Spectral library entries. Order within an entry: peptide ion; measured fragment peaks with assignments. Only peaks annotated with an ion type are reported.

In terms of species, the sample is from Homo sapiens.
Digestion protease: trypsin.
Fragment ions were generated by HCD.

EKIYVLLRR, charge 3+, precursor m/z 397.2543
[136.076, 8] "Y immonium"
[175.120, 16] "y1"
[240.135, 26] "b2-H2O"
[249.160, 6] "int(IY-CO)"
[277.157, 5] "int(IY)"
[279.199, 5] "y4 2+"
[328.733, 16] "y5 2+"
[353.220, 7] "b3-H2O"
[354.237, 3] "y8 3+"
[376.226, 3] "int(IYV)"
[391.250, 48] "p-H2O 3+"
[410.265, 75] "y6 2+"
[427.278, 5] "y3-NH3"
[466.808, 100] "y7 2+"
[530.853, 5] "y8 2+"
[540.364, 9] "y4-NH3"
[557.393, 5] "y4"
[639.433, 6] "y5-NH3"
[656.457, 3] "y5"
[802.495, 3] "y6-NH3"
Estimated probability: 0.99

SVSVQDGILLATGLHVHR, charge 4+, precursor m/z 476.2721
[157.134, 5] "int(LA-CO)"
[159.114, 100] "a2"
[175.120, 22] "y1"
[185.129, 5] "int(LA)"
[187.109, 35] "b2"
[199.182, 28] "int(IL-CO)"
[227.176, 17] "int(IL)"
[244.094, 8] "int(QD)"
[256.130, 6] "b3-H2O"
[274.658, 15] "y4 2+"
[286.141, 6] "int(DGI)"
[301.116, 6] "int(QDG)"
[312.179, 21] "y2"
[355.200, 8] "b4-H2O"
[359.711, 16] "y6 2+"
[410.234, 45] "y7 2+"
[411.247, 22] "y3"
[436.748, 18] "y8-H2O 2+"
[445.753, 89] "y8 2+"
[493.291, 11] "y9-H2O 2+"
[502.296, 70] "y9 2+"
[548.308, 34] "y4"
[549.835, 7] "y10-H2O 2+"
[558.837, 44] "y10 2+"
[655.308, 10] "b7-H2O"
[661.389, 7] "y5"
[673.320, 8] "b7"
[701.401, 7] "y13 2+"
[718.413, 27] "y6"
[756.925, 8] "y14-NH3 2+"
[765.434, 6] "y14 2+"
[819.461, 30] "y7"
[890.500, 37] "y8"
[1003.580, 12] "y9"
Estimated probability: 0.99

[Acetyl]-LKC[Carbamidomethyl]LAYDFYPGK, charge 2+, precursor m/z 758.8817
[120.081, 8] "F immonium"
[128.107, 15] "a1"
[129.102, 43] "y1-H2O"
[136.076, 18] "Y immonium"
[147.113, 8] "y1"
[204.134, 15] "y2"
[246.127, 6] "int(C[Carbamidomethyl]L-CO)"
[266.186, 11] "b2-H2O"
[267.170, 6] "b2-NH3"
[274.123, 5] "int(C[Carbamidomethyl]L)"
[283.178, 5] "y3-H2O"
[284.197, 9] "b2"
[301.187, 100] "y3"
[345.161, 7] "int(C[Carbamidomethyl]LA)"
[444.228, 15] "b3"
[464.248, 12] "y4"
[611.320, 6] "y5"
[960.446, 15] "y8"
[1073.531, 10] "y9"
[1233.559, 30] "y10"
Estimated probability: 0.99

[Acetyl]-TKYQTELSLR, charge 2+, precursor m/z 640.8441
[116.070, 10] "a1"
[136.075, 28] "Y immonium"
[175.119, 16] "y1"
[254.149, 44] "b2-H2O"
[255.133, 12] "b2-NH3"
[272.160, 42] "b2"
[375.236, 14] "y3"
[417.214, 12] "b3-H2O"
[435.223, 24] "b3"
[488.314, 15] "y4"
[569.317, 22] "y9 2+"
[617.361, 23] "y5"
[631.838, 40] "p-H2O 2+"
[718.406, 70] "y6"
[829.445, 10] "y7-NH3"
[846.466, 100] "y7"
[992.509, 9] "y8-NH3"
Estimated probability: 0.99